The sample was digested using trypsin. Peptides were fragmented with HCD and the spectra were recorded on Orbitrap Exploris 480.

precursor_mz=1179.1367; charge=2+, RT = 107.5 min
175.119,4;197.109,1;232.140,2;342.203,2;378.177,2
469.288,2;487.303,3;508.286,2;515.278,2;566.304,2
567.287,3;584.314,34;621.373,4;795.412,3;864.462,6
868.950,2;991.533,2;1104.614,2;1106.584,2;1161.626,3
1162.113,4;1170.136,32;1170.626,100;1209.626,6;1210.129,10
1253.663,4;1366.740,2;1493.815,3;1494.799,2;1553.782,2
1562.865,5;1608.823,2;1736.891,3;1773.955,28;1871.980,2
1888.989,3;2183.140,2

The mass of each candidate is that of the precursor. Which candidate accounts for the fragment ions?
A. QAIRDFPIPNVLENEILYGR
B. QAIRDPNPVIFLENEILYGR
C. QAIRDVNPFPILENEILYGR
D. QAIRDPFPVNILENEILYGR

B; QAIRDPNPVIFLENEILYGR. Looking at matched b and y ions, we get 14 for A, 20 for B, 14 for C and 14 for D.

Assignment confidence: secure, 99%
Explained peaks:
ion	m/z
y1	175.119
y2	232.140
y3-NH3	378.177
b4	469.288
y4	508.286
b5-H2O	566.304
b5-NH3	567.287
b5	584.314
y5	621.373
b7	795.412
y7	864.462
b15^2	868.950
b9	991.533
b10	1104.614
y9	1106.584
precursor-H2O^2	1170.136
precursor-NH3^2	1170.626
y10	1253.663
y11	1366.740
b13	1493.815
y13	1562.865
b15	1736.891
y15	1773.955
y16-NH3	1871.980
y16	1888.989
b19	2183.140